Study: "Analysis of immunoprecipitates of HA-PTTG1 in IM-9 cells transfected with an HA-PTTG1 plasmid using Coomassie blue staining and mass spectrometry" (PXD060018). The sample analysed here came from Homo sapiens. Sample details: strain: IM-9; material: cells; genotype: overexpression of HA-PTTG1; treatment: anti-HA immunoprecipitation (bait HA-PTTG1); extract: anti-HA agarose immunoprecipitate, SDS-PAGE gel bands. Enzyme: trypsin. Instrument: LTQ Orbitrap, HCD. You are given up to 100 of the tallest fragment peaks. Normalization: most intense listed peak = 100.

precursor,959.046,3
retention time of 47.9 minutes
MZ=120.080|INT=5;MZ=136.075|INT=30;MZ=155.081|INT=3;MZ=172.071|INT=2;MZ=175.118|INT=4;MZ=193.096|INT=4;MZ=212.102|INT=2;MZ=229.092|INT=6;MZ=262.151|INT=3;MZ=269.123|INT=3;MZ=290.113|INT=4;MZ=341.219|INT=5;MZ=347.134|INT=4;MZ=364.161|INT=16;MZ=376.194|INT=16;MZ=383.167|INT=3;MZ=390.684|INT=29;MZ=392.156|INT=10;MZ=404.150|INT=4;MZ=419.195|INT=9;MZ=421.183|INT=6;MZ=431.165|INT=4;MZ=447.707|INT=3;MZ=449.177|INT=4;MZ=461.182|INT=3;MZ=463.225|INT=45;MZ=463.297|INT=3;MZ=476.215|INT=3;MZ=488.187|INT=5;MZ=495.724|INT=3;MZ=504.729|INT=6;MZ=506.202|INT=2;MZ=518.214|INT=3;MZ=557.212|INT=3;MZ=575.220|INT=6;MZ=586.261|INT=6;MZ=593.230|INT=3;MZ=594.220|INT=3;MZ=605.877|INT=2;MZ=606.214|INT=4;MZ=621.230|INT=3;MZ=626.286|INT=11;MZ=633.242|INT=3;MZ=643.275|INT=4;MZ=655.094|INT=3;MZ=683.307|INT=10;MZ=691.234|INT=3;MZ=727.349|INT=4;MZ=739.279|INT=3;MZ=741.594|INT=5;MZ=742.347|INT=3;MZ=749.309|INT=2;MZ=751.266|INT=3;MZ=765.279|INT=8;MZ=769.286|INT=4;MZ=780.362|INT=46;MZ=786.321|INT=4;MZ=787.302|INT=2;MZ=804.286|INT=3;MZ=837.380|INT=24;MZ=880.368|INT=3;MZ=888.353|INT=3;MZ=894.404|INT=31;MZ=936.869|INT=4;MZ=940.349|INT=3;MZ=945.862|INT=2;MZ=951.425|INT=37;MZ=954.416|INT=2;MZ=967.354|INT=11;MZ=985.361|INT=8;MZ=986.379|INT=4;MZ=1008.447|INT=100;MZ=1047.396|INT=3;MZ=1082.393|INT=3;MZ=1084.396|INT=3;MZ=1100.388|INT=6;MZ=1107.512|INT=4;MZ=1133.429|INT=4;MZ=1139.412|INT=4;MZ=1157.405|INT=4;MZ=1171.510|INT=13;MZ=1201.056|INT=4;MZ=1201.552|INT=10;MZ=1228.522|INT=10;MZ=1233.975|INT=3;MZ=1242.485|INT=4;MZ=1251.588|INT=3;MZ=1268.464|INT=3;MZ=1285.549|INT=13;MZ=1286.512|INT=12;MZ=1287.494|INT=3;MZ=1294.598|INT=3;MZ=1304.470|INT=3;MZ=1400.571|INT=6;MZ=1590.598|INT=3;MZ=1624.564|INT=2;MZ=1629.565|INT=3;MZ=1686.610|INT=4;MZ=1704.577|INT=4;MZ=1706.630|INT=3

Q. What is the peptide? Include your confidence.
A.
1. GGGGYGGSGDGYN[Deamidated]GFGNDGGYGGGGPGYSGGSR, almost certain

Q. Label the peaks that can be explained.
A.
175.118 → y1
262.151 → y2
376.194 → y4
463.225 → y5
626.286 → y6
683.307 → y7
780.362 → y8
390.684 → y8(2+)
837.380 → y9
419.195 → y9(2+)
894.404 → y10
447.707 → y10(2+)
951.425 → y11
476.215 → y11(2+)
1008.447 → y12
504.729 → y12(2+)
1171.510 → y13
586.261 → y13(2+)
1228.522 → y14
1285.549 → y15
643.275 → y15(2+)
1400.571 → y16
786.321 → y18(2+)
1242.485 → y28(2+)
172.071 → b3
229.092 → b4
392.156 → b5
449.177 → b6
506.202 → b7
593.230 → b8
765.279 → b10
985.361 → b12
1100.388 → b13
1157.405 → b14
1304.470 → b15
495.724 → y12-18(2+)
749.309 → y17-17(2+)
936.869 → y21-18(2+)
1133.429 → y25-17(2+)
1233.975 → y28-17(2+)
431.165 → b6-18
488.187 → b7-18
575.220 → b8-18
804.286 → b11-18
967.354 → b12-18
1139.412 → b14-18
1629.565 → b19-18
1686.610 → b20-18
364.161 → a5
421.183 → a6
155.081 → int(GP)
212.102 → int(GGP)
269.123 → int(GGGP)
120.080 → F immonium
136.075 → Y immonium

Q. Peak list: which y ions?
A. y1, y2, y4, y5, y6, y7, y8, y9, y10, y11, y12, y13, y14, y15, y16, y18 and y28.